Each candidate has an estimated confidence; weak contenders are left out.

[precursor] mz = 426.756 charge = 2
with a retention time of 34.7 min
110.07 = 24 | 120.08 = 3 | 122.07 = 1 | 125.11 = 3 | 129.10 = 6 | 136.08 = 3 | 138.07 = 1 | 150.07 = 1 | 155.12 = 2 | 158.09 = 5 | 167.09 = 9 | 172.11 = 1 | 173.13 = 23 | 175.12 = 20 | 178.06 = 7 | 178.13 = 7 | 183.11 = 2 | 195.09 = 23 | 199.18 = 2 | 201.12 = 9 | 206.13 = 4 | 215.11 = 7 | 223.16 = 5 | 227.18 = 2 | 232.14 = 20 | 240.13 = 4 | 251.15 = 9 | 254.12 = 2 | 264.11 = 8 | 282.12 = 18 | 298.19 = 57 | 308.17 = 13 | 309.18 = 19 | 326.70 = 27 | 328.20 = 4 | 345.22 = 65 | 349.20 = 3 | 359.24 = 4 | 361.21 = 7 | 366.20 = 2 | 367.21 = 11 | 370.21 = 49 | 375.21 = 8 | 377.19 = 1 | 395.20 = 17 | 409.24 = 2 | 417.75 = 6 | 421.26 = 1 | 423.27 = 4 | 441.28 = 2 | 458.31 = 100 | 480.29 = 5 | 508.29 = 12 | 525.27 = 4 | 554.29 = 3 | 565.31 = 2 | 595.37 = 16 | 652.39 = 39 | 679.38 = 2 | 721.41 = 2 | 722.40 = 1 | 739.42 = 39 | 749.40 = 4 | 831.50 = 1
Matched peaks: 110.07 imm H | 158.09 y1-NH3+ | 167.09 GH-CO internal | 173.13 a2+ | 175.12 y1+ | 183.11 b2-H2O+ | 195.09 GH internal | 199.18 LL-CO internal | 201.12 b2+ | 215.11 y2-NH3+ | 223.16 HL-CO internal | 227.18 LL internal | 232.14 y2+ | 240.13 b3-H2O+ | 251.15 HL internal | 264.11 SGH-H2O internal | 282.12 SGH internal | 298.19 y5++ | 308.17 GHL internal | 326.70 y6++ | 328.20 y3-NH3+ | 345.22 y3+ | 361.21 y7-H2O++ | 367.21 a4+ | 370.21 y7++ | 377.19 b4-H2O+ | 395.20 b4+ | 417.75 parent-H2O++ | 421.26 GHLL internal | 441.28 y4-NH3+ | 458.31 y4+ | 480.29 a5+ | 508.29 b5+ | 595.37 y5+ | 652.39 y6+ | 721.41 y7-H2O+ | 722.40 y7-NH3+ | 739.42 y7+
Proposed peptide: LSGHLLGR
Probability correct: 99%
Next best: none
Modified residues: none | Chemical formula: C37H65N13O10 | Calculated mass: 851.4977 Da | Protein: Alkyldihydroxyacetonephosphate synthase, peroxisomal (AGPS, O00116) | Position in protein: 41-48 | Taxon: Homo sapiens | Observed mass: 851.497 Da | Residues whose order the peaks leave open: none

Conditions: The sample is from Homo sapiens. The peptide ions were fragmented by HCD.